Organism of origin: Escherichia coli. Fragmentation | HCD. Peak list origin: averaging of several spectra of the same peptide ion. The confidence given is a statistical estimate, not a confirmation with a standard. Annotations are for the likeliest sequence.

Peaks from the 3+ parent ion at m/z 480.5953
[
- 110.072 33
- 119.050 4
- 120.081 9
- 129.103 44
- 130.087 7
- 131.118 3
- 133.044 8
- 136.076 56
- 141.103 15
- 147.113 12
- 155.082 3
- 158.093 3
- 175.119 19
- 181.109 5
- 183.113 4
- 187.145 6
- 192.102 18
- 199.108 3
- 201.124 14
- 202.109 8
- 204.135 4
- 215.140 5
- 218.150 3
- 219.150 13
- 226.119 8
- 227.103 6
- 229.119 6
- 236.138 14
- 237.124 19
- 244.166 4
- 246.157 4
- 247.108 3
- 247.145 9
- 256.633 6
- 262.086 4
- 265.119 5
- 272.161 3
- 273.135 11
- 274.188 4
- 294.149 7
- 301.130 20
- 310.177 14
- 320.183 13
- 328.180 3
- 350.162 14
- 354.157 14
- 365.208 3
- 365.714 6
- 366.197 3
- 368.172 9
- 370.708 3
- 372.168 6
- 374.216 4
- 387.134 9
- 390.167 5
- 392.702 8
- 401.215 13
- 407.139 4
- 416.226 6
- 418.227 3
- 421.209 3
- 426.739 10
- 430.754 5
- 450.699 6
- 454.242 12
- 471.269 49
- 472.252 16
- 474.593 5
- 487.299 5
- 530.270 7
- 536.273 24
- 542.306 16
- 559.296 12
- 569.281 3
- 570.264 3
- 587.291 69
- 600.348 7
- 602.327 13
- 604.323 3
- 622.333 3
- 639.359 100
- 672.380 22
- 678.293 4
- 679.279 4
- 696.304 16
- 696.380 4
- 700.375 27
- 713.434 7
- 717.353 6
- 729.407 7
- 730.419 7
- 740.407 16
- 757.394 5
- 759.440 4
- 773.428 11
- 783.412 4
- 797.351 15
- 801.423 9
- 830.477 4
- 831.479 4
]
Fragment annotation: b_3++ (158.093) | y_1 (175.119) | y_4++ (236.138) | y_2 (246.157) | b_5-H2O++ (256.633) | int. GLT (272.161) | b_6++ (294.149) | y_6++ (320.183) | y_7++ (370.708) | y_3 (374.216) | b_8-NH3++ (392.702) | b_8++ (401.215) | b_4 (416.226) | y_4-NH3 (454.242) | y_4 (471.269) | prec-H2O+++ (474.593) | b_5 (530.270) | y_5 (542.306) | a_6 (559.296) | b_6-H2O (569.281) | b_6-NH3 (570.264) | b_6 (587.291) | y_6-NH3 (622.333) | y_6 (639.359) | a_7 (672.380) | b_7 (700.375) | y_7 (740.407) | a_8 (773.428) | b_8-H2O (783.412) | b_8 (801.423)
Peptide: RSATNGLTPAPQAR (prob. 99%)
Modifications: none
Molecular formula: C59H102N22O20
Explained intensity: 42%
Bonds covered: 11 of 13
Protein match: Formate dehydrogenase-O iron-sulfur subunit (fdoH, P0AAJ5)
Protein positions: 11-24
Taxon: Escherichia coli
Stretches of unproven order: R1-A3